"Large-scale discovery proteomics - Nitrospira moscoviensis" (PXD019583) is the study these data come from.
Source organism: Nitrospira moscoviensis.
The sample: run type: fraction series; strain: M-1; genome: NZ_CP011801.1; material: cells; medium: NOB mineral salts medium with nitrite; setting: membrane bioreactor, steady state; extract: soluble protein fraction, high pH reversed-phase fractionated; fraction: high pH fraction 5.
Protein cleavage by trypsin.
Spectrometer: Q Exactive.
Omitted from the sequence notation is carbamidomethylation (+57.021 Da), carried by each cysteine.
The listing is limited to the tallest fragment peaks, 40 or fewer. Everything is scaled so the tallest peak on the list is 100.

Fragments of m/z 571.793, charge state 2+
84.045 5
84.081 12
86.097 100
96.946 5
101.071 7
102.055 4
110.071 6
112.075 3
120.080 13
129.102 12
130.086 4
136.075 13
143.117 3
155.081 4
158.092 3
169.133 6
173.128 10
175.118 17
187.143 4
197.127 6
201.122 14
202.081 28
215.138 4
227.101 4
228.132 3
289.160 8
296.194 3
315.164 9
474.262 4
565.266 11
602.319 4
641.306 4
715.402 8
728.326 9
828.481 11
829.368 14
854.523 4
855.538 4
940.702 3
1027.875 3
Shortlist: {"LSITYFENR": "99%"}
Mods: none
Calculated mass: 1141.5768 Da
Matched intensity: 61%
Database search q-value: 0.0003
Protein: Multidrug resistance ABC transporter ATP-binding and permease (NITMOv2_2407, A0A0K2GDZ0)
Residues: 102-110
Species: Nitrospira moscoviensis
Neutral mass: 1141.571 Da
Assignments: [(84.045, "immonium E-H2O"), (86.097, "immonium L/I"), (102.055, "immonium E"), (120.080, "immonium F"), (136.075, "immonium Y"), (158.092, "y1-NH3"), (173.128, "a2"), (175.118, "y1"), (187.143, "internal IT-CO"), (197.127, "internal IT-H2O"), (201.122, "b2"), (215.138, "internal IT"), (289.160, "y2"), (296.194, "b3-H2O"), (565.266, "y4"), (728.326, "y5"), (829.368, "y6")]
Another precursor seems to contribute: SNILLQGLER (2+, m/z 571.83): b2 202.081, b3 315.164, y4 474.262, y5 602.319, y6 715.402, y7 828.481